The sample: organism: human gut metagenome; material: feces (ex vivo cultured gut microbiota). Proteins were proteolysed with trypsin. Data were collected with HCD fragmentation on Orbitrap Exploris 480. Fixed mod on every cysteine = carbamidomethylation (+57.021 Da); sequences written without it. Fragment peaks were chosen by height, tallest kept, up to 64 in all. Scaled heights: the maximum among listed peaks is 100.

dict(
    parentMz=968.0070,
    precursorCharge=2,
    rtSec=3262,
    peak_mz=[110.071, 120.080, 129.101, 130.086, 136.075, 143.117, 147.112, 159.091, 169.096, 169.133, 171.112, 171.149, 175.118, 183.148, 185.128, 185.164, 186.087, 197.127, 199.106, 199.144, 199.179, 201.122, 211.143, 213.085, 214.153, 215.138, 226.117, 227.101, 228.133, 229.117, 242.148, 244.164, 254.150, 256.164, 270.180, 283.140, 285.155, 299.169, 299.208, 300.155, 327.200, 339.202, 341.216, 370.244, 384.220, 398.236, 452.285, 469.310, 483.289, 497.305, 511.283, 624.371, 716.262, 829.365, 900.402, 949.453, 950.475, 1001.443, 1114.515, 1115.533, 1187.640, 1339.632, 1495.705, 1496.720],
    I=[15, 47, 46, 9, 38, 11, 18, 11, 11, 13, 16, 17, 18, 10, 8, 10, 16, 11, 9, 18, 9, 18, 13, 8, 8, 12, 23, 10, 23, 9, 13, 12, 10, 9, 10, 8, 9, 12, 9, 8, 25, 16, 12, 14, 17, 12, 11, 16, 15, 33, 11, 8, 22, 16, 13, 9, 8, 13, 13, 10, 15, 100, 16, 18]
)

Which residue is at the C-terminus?
Lysine (K)

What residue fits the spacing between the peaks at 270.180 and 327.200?
Spacing 57.020 -> glycine (G), residue mass 57.021.

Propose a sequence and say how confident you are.
1) VVAGIGVPQITAIMDCYK (confidence 0.99)

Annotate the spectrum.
{"129.101": "y(1)-H2O", "130.086": "y(1)-NH3", "136.075": "imm(Y)", "147.112": "y(1)", "171.149": "a(2)", "199.144": "b(2)", "228.133": "int. VAG", "242.148": "int. AGI", "254.150": "int. GVP", "270.180": "b(3)", "299.169": "int. AGIG", "299.208": "a(4)", "327.200": "b(4)", "339.202": "int. PQI", "341.216": "int. VAGI", "469.310": "a(6)", "497.305": "b(6)", "511.283": "int. PQITA", "624.371": "int. PQITAI", "716.262": "y(5)", "829.365": "y(6)", "900.402": "y(7)", "1001.443": "y(8)", "1114.515": "y(9)", "1339.632": "y(11)", "1495.705": "y(13)", "1496.720": "y(13) iso1"}